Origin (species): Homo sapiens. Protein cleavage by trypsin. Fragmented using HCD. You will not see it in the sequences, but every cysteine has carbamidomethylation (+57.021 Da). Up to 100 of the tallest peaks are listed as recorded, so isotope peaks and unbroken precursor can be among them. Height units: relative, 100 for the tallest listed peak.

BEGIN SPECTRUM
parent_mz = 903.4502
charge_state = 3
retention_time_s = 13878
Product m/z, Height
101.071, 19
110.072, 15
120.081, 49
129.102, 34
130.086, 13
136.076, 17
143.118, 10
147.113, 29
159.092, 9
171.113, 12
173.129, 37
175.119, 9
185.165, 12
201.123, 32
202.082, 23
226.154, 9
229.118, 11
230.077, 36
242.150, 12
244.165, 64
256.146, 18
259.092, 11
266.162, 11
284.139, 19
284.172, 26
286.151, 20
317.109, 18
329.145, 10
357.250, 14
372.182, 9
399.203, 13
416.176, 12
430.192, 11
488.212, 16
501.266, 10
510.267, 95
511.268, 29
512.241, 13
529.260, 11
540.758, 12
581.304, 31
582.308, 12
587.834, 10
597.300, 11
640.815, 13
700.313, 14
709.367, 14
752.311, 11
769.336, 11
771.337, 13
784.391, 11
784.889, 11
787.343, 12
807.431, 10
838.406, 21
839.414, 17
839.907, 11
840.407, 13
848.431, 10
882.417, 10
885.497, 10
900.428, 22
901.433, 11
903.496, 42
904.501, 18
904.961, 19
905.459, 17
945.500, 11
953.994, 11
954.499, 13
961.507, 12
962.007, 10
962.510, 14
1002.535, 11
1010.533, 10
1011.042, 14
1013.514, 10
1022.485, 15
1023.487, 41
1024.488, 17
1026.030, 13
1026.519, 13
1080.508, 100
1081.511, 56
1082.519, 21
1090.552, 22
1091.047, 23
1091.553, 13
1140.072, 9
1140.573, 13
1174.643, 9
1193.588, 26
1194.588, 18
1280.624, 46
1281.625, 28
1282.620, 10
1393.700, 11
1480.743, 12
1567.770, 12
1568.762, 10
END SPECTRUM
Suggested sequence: LSNN(+0.98)VEELLQSSLSLGGQEQAPEHK
Assignment confidence: tentative, 55%
Other contenders: LSN(+0.98)NVEELLQSSLSLGGQEQAPEHK (tentative, 45%)
Protein match: Acrosin-binding protein (ACRBP, Q8NEB7) | Organism: Homo sapiens | Neutral mass: 2707.329 Da
Identified fragments (first sequence): 147.113 y1, 284.172 y2, 510.267 y4, 581.304 y5, 709.367 y6, 838.406 y7, 1023.487 y9, 512.241 y9 2+, 1080.508 y10, 540.758 y10 2+, 1193.588 y11, 597.300 y11 2+, 1280.624 y12, 640.815 y12 2+, 1393.700 y13, 1480.743 y14, 1567.770 y15, 784.391 y15 2+, 848.431 y16 2+, 961.507 y18 2+, 1026.030 y19 2+, 1090.552 y20 2+, 1140.072 y21 2+, 201.123 b2, 430.192 b4, 529.260 b5, 787.343 b7, 900.428 b8, 1013.514 b9, 129.102 y1-H2O, 130.086 y1-NH3, 266.162 y2-H2O, 769.336 b7-H2O, 882.417 b8-H2O, 173.129 a2, 501.266 a5, 143.118 internal-LG-CO, 171.113 internal-LG, 202.082 internal-SN, 229.118 internal-VE, 230.077 internal-NN(+0.98), 242.150 internal-LQ, 259.092 internal-EE, 317.109 internal-SNN(+0.98), 329.145 internal-NN(+0.98)V, 416.176 internal-SNN(+0.98)V, 101.071 imm(Q), 110.072 imm(H), 511.268 y4 iso1, 582.308 y5 iso1, 784.889 y15 2+ iso1, 839.414 y7 iso1, 901.433 b8 iso1, 962.007 y18 2+ iso1, 962.510 y18 2+ iso2, 1024.488 y9 iso1, 1081.511 y10 iso1, 1082.519 y10 iso2, 1091.047 y20 2+ iso1, 1091.553 y20 2+ iso2, 1140.573 y21 2+ iso1, 1194.588 y11 iso1, 1281.625 y12 iso1, 1282.620 y12 iso2, 1568.762 y15 iso1